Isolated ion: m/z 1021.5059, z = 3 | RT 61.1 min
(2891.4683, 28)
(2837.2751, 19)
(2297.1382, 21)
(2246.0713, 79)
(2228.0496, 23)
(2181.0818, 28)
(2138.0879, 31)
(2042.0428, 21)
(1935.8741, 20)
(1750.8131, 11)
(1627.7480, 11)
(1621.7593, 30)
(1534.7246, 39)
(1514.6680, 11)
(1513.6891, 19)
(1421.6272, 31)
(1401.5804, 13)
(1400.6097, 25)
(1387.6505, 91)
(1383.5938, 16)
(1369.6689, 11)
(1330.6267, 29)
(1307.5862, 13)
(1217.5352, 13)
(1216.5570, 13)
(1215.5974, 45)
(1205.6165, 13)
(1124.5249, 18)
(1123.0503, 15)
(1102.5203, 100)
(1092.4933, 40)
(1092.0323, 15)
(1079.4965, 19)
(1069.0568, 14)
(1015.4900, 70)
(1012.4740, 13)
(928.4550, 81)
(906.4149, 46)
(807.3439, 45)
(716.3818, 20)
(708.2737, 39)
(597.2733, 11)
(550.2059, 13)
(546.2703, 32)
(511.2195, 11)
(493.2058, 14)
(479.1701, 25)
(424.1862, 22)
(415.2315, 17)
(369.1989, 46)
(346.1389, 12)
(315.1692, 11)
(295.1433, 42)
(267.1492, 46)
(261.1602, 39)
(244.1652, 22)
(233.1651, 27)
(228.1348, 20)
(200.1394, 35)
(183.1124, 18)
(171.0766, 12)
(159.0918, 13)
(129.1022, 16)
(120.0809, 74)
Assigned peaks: {"y(3)": 369.1989, "y(9)": 1079.4965, "y(10)": 1216.5570, "y(16)": 1935.8741, "y(19)^2": 1123.0503, "b(2)": 261.1602, "y(19)-CH4SO": 2181.0818, "y(19)-NH3": 2228.0496, "a(2)": 233.1651, "F immonium": 120.0809}
Ranked matches:
1) IFVGSSQVPIVFENTDLHSYVVM(ox)N(deam)HGR - possible, 60%
2) none of these - possible, 40%
Neutral mass: 3061.496 Da

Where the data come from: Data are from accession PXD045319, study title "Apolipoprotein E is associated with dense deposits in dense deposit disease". The sample was prepared from Homo sapiens. The sample: material: laser-microdissected glomeruli (FFPE kidney biopsy). Digestion of the proteins employed trypsin.